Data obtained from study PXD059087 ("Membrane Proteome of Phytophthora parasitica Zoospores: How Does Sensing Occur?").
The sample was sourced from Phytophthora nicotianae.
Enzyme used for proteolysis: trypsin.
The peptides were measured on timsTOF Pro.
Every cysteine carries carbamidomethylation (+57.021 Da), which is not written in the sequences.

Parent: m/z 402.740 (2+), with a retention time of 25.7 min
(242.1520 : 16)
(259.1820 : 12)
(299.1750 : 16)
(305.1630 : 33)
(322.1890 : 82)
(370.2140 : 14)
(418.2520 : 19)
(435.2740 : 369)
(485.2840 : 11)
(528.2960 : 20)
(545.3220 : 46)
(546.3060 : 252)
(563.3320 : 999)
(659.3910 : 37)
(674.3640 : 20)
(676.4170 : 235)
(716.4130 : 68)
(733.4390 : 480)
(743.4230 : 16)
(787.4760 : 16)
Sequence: AGLQLFR
Reliability: near certain, 99%
Modifications: none; Formula: C37H61N11O9; Share of listed intensity explained: 96%; Cleavages seen: 5 of 6; Specificity: one end was not made by the enzyme; Order taken from the database: F6-R7
Assigned peaks: b3 242.1520 | internal GLQ 299.1750 | y2-NH3 305.1630 | y2 322.1890 | b4 370.2140 | y3 435.2740 | y4-H2O 545.3220 | y4-NH3 546.3060 | y4 563.3320 | y5-NH3 659.3910 | y5 676.4170 | y6-NH3 716.4130 | y6 733.4390